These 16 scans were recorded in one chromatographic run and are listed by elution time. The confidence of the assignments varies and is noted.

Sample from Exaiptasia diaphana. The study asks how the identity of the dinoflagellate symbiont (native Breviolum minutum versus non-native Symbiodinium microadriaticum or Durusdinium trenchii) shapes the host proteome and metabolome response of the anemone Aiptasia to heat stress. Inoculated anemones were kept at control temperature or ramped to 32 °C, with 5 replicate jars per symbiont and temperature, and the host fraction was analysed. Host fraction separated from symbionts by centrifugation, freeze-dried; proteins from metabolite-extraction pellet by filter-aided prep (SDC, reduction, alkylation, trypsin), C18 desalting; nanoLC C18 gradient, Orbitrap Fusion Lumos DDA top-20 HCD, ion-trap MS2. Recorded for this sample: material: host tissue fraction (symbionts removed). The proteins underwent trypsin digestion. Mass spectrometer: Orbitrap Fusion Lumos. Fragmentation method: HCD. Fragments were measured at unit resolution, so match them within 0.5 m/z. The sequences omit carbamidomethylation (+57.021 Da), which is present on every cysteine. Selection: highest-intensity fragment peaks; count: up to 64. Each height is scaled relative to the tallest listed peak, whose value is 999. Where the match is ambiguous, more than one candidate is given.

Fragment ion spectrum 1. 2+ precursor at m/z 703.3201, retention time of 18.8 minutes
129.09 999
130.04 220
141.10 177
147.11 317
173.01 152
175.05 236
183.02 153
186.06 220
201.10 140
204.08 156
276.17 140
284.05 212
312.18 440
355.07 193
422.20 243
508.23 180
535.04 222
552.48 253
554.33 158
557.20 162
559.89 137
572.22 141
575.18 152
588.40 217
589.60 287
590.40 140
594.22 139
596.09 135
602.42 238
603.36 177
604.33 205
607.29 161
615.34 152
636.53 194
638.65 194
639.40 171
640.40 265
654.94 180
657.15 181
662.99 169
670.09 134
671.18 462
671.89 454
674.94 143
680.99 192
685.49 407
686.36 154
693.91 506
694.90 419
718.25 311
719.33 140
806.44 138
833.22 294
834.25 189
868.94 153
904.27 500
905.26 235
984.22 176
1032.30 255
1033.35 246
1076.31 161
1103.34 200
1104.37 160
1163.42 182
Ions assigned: no ion series assigned
Top candidate: no reliable match

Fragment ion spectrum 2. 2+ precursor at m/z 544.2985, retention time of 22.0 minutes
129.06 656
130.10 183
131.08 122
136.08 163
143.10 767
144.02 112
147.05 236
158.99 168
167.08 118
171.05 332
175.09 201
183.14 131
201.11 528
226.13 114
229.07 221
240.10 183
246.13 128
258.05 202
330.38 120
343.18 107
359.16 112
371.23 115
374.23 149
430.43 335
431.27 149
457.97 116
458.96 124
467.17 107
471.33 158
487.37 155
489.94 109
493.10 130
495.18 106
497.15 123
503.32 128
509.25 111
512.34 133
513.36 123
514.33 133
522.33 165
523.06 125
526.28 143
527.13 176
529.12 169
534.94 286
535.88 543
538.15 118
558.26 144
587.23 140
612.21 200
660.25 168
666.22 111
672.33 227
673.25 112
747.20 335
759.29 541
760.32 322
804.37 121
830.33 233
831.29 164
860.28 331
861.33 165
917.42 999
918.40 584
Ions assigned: y1 (175.09), y2 (246.13), y3 (359.16), y5 (558.26), y6 (672.33), y7 (759.29), y8 (830.33), y9 (917.42), b2 (171.05), b3 (258.05), y2-NH3 (229.07), b3-H2O (240.10), a2 (143.10), y6 13C (673.25), y7 13C (760.32), y9 13C (918.40)
Top candidate: AVSASNQALAR (confident)
Mods: none
Precursor error: +3.9 ppm
Residues whose order the peaks leave open: A1-V2, Q7-A8

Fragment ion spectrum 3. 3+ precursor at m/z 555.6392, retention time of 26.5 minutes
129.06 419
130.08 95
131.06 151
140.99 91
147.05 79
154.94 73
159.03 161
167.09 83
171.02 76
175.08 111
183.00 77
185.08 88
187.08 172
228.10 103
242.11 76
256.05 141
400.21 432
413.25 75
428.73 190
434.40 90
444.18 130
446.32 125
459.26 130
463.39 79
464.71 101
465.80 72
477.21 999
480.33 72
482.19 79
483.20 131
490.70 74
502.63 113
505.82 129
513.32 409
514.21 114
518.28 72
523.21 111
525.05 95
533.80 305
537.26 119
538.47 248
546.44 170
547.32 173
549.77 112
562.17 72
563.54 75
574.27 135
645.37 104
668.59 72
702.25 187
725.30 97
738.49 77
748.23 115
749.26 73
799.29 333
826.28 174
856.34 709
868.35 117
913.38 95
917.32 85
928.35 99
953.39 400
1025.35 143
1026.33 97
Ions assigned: y1 (175.08), y4 (444.18), y9 (928.35), y9++ (464.71), y10 (1025.35), y10++ (513.32), b2 (228.10), b11++ (547.32), b11-H2O++ (538.47), precursor-H2O+++ (549.77), y10 13C (1026.33)
Top candidate: KVTPLTPPDGSKPGDR (tentative)

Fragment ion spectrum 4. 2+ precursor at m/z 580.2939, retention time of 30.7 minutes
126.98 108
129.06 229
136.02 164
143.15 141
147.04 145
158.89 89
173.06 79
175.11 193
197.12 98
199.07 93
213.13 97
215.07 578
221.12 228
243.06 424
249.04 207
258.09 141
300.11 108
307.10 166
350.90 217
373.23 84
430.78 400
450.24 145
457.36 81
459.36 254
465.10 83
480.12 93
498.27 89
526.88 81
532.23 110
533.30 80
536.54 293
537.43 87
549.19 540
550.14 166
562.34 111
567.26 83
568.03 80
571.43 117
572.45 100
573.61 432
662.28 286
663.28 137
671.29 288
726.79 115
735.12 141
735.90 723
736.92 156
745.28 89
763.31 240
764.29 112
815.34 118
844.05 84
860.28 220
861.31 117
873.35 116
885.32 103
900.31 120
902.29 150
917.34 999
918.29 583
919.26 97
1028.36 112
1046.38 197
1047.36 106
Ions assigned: y1 (147.04), y2 (307.10), y4 (549.19), y5 (662.28), y6 (763.31), y7 (860.28), y7++ (430.78), y8 (917.34), y8++ (459.36), y9 (1046.38), b2 (243.06), b3 (300.11), b5 (498.27), y1-H2O (129.06), y6-H2O (745.28), b5-H2O (480.12), a2 (215.07), precursor-H2O++ (571.43), y4 13C (550.14), y5 13C (663.28), y6 13C (764.29), y7 13C (861.31), y8 13C (918.29), y9 13C (1047.36)
Top candidate: LEGPTINQCK (confident)
Mods: only the fixed ones
Precursor error: +2.5 ppm
Residues whose order the peaks leave open: N7-Q8

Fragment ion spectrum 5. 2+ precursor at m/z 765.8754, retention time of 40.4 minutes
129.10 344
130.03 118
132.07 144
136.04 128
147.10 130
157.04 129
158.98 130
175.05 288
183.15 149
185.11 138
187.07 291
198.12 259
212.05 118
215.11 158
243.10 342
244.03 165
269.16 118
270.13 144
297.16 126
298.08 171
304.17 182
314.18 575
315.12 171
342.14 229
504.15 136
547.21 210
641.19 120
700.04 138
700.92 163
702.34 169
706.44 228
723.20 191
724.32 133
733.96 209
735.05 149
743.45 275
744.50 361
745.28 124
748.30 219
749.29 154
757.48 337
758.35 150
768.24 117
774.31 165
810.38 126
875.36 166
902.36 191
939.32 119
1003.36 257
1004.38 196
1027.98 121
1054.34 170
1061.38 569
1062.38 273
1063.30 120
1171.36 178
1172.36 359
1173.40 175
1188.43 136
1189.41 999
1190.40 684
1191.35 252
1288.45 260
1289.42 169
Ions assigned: no ion series assigned
Top candidate: unknown

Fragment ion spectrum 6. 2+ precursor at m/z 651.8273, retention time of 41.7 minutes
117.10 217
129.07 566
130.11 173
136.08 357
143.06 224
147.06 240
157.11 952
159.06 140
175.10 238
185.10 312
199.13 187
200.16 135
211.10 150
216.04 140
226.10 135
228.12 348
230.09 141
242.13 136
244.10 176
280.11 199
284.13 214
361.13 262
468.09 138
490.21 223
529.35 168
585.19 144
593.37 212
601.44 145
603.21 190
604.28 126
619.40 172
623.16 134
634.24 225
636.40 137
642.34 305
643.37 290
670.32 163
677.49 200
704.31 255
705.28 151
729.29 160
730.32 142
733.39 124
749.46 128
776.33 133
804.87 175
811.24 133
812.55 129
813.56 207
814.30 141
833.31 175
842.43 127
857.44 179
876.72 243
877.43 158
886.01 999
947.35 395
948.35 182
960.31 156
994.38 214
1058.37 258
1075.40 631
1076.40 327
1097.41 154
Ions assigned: y1 (175.10), y2 (361.13), y3 (490.21), y4 (603.21), y5 (704.31), y6 (833.31), y7 (947.35), y8 (1075.40), b2 (228.12), y1-H2O (157.11), b2-NH3 (211.10), precursor-H2O++ (642.34), imm(W) (159.06), y5 13C (705.28), y7 13C (948.35), y8 13C (1076.40)
Top candidate: VQQNETIEWR (confident)
Mods: none
Precursor error: +2.8 ppm
Residues whose order the peaks leave open: V1-Q2

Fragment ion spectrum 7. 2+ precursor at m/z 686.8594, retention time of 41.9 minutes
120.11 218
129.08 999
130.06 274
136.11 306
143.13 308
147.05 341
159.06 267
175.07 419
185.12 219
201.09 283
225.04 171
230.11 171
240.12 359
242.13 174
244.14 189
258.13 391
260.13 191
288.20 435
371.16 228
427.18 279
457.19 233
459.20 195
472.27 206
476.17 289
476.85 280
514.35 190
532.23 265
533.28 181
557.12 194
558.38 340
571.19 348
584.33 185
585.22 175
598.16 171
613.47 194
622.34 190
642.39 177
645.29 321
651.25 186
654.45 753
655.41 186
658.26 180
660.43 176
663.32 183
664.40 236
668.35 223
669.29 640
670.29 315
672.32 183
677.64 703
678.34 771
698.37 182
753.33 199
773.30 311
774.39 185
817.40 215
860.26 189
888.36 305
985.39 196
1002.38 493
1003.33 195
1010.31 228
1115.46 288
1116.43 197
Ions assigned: y1 (175.07), y2 (288.20), y4 (532.23), y5 (645.29), y6 (773.30), y7 (888.36), y8 (1002.38), y9 (1115.46), y9++ (558.38), y10++ (622.34), b2 (258.13), b3 (371.16), y8-NH3 (985.39), b2-H2O (240.12), a2 (230.11), a4 (457.19), precursor-H2O++ (677.64), y6 13C (774.39), y8 13C (1003.33), y9 13C (1116.43)
Top candidate: EQLNDKIDELR (confident)
Mods: none
Precursor error: +3.5 ppm
Residues whose order the peaks leave open: D8-E9

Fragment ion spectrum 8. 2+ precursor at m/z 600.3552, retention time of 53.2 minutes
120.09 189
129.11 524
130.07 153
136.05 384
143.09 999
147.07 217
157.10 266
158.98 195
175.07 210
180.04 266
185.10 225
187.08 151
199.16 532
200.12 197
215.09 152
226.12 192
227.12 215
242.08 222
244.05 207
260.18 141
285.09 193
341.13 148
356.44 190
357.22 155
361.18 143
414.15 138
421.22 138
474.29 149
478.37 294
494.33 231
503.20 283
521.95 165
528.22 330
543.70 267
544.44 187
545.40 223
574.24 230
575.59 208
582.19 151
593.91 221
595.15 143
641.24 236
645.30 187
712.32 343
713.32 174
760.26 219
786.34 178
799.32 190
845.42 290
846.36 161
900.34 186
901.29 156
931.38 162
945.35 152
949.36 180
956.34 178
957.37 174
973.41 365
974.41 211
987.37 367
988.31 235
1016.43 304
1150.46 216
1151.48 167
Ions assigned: y1 (147.07), y2 (260.18), y3 (361.18), y4 (474.29), y5 (545.40), y8 (845.42), y9 (973.41), b2 (227.12), y1-H2O (129.11), y2-H2O (242.08), a2 (199.16), y8 13C (846.36), y9 13C (974.41)
Top candidate: LLQDNAALTLK (confident)
Mods: none
Precursor error: +3.1 ppm
Residues whose order the peaks leave open: D4-A6

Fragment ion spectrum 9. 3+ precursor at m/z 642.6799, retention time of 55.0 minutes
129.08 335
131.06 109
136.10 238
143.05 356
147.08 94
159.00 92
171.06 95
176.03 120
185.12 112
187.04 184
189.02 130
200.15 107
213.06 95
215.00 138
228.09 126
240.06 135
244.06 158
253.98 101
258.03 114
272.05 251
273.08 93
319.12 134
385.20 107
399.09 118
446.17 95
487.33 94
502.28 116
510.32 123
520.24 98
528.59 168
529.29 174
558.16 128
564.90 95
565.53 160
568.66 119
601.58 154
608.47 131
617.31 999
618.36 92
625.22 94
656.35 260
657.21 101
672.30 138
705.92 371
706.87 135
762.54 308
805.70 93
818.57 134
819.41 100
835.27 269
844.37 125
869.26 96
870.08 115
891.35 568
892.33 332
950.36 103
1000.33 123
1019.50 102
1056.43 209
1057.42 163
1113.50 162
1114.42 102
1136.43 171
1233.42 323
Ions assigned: y1 (147.08), y2 (244.06), y8 (891.35), y8++ (446.17), y9 (1019.50), y9++ (510.32), y11++ (656.35), y12++ (705.92), y13++ (762.54), b2 (189.02), y1-H2O (129.08), b2-H2O (171.06), b3-H2O (272.05), b4-H2O (385.20), b11-H2O++ (601.58), imm(Y) (136.10), y8 13C (892.33)
Top candidate: STTLIVYEKPSFTNTPK (confident)
Mods: none
Precursor error: +1.7 ppm
Residues whose order the peaks leave open: S1-T2, T3-L4, Y7-E8, P10-T15

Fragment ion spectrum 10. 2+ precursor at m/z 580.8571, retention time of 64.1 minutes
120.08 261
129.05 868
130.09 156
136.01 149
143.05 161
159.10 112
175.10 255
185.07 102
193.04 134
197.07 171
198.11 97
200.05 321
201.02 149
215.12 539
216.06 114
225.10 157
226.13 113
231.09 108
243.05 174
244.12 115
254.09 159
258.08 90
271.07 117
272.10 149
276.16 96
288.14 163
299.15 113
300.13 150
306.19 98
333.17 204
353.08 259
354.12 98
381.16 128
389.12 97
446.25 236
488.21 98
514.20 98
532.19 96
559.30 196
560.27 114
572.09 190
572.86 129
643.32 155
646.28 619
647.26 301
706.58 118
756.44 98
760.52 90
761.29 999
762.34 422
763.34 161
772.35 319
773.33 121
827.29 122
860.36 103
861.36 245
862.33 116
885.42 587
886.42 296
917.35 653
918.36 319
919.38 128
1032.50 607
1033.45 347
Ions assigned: y1 (175.10), y2 (288.14), y4 (514.20), y5 (643.32), y6 (772.35), y7 (885.42), y8 (1032.50), b2 (276.16), b3 (389.12), y2-NH3 (271.07), b2-H2O (258.08), imm(F) (120.08), y6 13C (773.33), y7 13C (886.42), y8 13C (1033.45)
Top candidate: KFIEELLLR (confident)
Mods: none
Precursor error: +2.7 ppm
Residues whose order the peaks leave open: none

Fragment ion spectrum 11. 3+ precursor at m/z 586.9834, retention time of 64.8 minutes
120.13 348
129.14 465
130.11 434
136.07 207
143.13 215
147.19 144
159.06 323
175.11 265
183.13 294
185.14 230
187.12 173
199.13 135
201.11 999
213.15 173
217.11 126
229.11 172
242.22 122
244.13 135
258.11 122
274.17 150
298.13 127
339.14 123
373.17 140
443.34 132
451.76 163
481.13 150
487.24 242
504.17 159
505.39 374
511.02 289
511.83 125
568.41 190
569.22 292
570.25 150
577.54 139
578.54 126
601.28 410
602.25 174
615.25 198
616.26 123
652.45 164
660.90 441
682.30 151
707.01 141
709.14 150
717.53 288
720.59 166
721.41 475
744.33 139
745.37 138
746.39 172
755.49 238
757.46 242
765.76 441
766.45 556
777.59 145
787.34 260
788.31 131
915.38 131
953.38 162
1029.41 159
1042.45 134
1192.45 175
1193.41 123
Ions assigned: y1 (175.11), y2 (274.17), y3 (373.17), y3++ (187.12), y4 (487.24), y4++ (244.13), y5 (601.28), y6 (787.34), y7 (915.38), y8 (1029.41), y9 (1192.45), y10++ (660.90), y11++ (717.53), y12++ (765.76), y12+++ (511.02), b2 (229.11), a2 (201.11), a3 (298.13), imm(Y) (136.07), imm(W) (159.06), y5 13C (602.25), y6 13C (788.31), y9 13C (1193.41)
Top candidate: DLPLKYNQWNNVVR (confident)
Mods: none
Precursor error: +4.0 ppm
Residues whose order the peaks leave open: D1-L2

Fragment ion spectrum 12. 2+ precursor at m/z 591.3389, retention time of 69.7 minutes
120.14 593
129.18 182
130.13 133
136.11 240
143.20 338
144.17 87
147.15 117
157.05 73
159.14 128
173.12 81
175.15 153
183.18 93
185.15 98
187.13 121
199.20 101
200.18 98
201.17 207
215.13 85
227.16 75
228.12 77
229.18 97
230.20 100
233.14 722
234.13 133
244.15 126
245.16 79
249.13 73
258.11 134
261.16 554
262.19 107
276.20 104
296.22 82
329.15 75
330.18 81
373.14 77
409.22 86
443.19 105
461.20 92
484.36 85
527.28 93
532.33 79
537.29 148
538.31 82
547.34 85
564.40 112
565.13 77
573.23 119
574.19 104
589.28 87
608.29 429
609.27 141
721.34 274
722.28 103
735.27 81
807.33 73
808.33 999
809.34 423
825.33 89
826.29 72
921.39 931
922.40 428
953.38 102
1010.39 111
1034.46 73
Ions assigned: y1 (175.15), y3 (409.22), y4 (537.29), y5 (608.29), y6 (721.34), y7 (808.33), y8 (921.39), y9 (1034.46), b2 (261.16), b4 (461.20), y1-H2O (157.05), b4-H2O (443.19), a2 (233.14), imm(Y) (136.11), y5 13C (609.27), y6 13C (722.28), y7 13C (809.34), y8 13C (922.40)
Top candidate: FLISLAQAYR (confident)
Mods: none
Precursor error: +2.4 ppm
Residues whose order the peaks leave open: A8-Y9

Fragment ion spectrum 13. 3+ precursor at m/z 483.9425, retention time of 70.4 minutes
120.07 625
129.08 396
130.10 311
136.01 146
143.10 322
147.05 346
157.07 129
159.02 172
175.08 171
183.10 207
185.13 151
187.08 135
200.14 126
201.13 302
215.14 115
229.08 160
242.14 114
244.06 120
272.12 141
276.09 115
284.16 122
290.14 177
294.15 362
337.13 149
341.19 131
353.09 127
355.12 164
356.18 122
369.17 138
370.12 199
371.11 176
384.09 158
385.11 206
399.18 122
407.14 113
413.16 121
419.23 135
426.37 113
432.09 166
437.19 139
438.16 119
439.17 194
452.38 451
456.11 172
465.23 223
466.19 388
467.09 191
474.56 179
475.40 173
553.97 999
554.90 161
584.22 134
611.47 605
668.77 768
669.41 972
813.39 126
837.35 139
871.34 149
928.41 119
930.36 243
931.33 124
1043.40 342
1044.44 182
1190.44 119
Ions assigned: y1 (147.05), y2 (294.15), y3 (407.14), y7 (837.35), y7++ (419.23), y9++ (553.97), y10++ (611.47), y11++ (668.77), b2 (229.08), b7++ (437.19), b8 (930.36), b8++ (466.19), b9 (1043.40), y1-H2O (129.08), y2-H2O (276.09), b4-H2O (439.17), a2 (201.13), imm(F) (120.07), imm(Y) (136.01), b8 13C (931.33), b9 13C (1044.44)
Top candidate: IDDLRPYGLLFK (confident)
Mods: none
Precursor error: +2.0 ppm
Residues whose order the peaks leave open: L4-R5, P6-Y7

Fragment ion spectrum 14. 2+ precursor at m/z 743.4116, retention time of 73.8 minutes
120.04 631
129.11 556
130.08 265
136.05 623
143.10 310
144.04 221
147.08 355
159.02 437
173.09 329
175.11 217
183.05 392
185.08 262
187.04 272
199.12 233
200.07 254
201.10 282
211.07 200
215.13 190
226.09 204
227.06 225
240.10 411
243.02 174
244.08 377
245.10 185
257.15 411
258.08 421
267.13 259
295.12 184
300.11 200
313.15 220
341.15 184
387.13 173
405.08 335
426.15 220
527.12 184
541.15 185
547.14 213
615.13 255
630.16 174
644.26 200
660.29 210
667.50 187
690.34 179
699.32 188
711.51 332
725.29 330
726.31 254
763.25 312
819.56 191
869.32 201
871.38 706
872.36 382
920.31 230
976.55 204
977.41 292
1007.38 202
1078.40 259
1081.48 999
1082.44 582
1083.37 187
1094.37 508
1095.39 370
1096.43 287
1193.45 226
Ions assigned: y1 (147.08), y4 (547.14), y5 (660.29), y7 (871.38), y9 (1081.48), b2 (201.10), b3 (258.08), b4 (405.08), y1-H2O (129.11), b2-H2O (183.05), b3-H2O (240.10), b4-H2O (387.13), a2 (173.09), b6 or y10++ (615.13), imm(W) (159.02), y7 13C (872.36), y9 13C (1082.44)
Top candidate: VTGM(+15.99)PLPNITWLK (fairly confident)
Mods: oxidation on M4
Precursor error: +1.7 ppm
Residues whose order the peaks leave open: V1-T2, P5-L6, P7-N8, T10-L12

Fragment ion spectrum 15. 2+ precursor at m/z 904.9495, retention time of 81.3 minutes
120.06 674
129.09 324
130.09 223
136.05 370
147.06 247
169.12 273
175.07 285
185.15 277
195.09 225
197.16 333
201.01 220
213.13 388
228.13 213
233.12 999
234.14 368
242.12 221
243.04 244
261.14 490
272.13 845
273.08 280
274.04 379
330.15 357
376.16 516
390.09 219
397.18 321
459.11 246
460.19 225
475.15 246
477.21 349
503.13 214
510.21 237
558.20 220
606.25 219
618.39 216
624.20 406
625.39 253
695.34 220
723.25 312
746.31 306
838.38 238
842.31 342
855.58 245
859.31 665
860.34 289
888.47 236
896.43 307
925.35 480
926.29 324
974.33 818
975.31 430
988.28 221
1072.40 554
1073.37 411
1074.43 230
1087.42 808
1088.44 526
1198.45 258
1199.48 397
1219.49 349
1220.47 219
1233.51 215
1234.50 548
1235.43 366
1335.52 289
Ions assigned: y1 (147.06), y3 (397.18), y4 (510.21), y5 (624.20), y6 (723.25), y7 (838.38), y8 (925.35), y9 (1072.40), y10 (1219.49), b2 (261.14), y1-H2O (129.09), y5-H2O (606.25), b2-H2O (243.04), b3-H2O (330.15), a2 (233.12), imm(Y) (136.05), y8 13C (926.29), y9 13C (1073.37), y10 13C (1220.47)
Top candidate: FISNQFFSDVNLYSK (confident)
Mods: none
Precursor error: +3.5 ppm
Residues whose order the peaks leave open: F1-I2, S3-Q5, Y13-S14

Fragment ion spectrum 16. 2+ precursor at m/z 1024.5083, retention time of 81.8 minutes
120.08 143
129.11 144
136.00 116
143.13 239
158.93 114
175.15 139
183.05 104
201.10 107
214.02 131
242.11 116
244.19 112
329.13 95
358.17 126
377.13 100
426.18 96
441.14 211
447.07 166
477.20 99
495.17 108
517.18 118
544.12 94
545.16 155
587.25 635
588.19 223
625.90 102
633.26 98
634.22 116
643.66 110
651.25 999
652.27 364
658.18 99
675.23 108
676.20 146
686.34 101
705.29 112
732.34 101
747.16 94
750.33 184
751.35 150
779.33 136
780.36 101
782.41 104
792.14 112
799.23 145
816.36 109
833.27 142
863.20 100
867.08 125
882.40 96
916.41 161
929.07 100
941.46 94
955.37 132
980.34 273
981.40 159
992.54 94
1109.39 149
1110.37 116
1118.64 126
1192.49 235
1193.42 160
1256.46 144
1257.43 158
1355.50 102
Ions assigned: y3 (441.14), y5 (651.25), y6 (750.33), y8 (980.34), y9 (1109.39), y10 (1256.46), y11 (1355.50), b2 (201.10), b4 (329.13), b8 (792.14), y5-H2O (633.26), y5-NH3 (634.22), y6-H2O (732.34), b2-H2O (183.05), b5-NH3 (426.18), b7-H2O (675.23), b7-NH3 (676.20), imm(F) (120.08), imm(Y) (136.00), y5 13C (652.27), y8 13C (981.40), y9 13C (1110.37)
Top candidate: LSAGNSYVFETEVPLM(+15.99)FK (confident)
Mods: oxidation on M16
Precursor error: +2.4 ppm
Residues whose order the peaks leave open: L1-S2, A3-G4, N5-Y7, T11-E12, P14-L15, M16-K18